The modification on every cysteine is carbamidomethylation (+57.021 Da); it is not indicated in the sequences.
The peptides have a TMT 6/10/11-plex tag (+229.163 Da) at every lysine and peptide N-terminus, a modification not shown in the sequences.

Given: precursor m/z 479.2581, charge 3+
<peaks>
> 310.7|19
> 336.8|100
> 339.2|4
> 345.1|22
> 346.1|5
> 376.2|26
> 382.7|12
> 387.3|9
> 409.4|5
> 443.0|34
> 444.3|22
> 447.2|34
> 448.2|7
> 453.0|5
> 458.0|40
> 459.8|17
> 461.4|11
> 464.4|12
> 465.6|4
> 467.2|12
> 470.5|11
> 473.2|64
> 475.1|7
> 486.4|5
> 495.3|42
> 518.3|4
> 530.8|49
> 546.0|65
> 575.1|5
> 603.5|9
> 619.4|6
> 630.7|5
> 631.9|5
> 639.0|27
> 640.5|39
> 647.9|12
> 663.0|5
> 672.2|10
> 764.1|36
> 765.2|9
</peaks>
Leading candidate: DSACTPGAAK [very strong]
Modifications: only the fixed ones
Theoretical neutral mass: 1434.7543 Da
Precursor mass error: -1.2 ppm
Share of listed intensity explained: 65%
Backbone bonds with an ion: 8 of 9
Measured neutral mass: 1434.752 Da
Stretches of unproven order: S2-A3
Ion assignments:
m/z 336.8: y5^2
m/z 345.1: b1
m/z 376.2: y1
m/z 382.7: b5^2
m/z 387.3: y6^2
m/z 447.2: y2
m/z 448.2: y2 13C
m/z 459.8: b7^2
m/z 467.2: y7^2
m/z 473.2: p-H2O^3
m/z 475.1: a3
m/z 495.3: b8^2
m/z 518.3: y3
m/z 530.8: b9^2
m/z 546.0: y9^2
m/z 575.1: y4
m/z 672.2: y5
m/z 764.1: b5
m/z 765.2: b5 13C

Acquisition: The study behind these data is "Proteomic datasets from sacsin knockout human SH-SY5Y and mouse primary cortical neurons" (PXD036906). Species: Mus musculus. Proteolysis was carried out with trypsin. These are CID spectra. The fragment scans are low resolution (about ±0.5 m/z).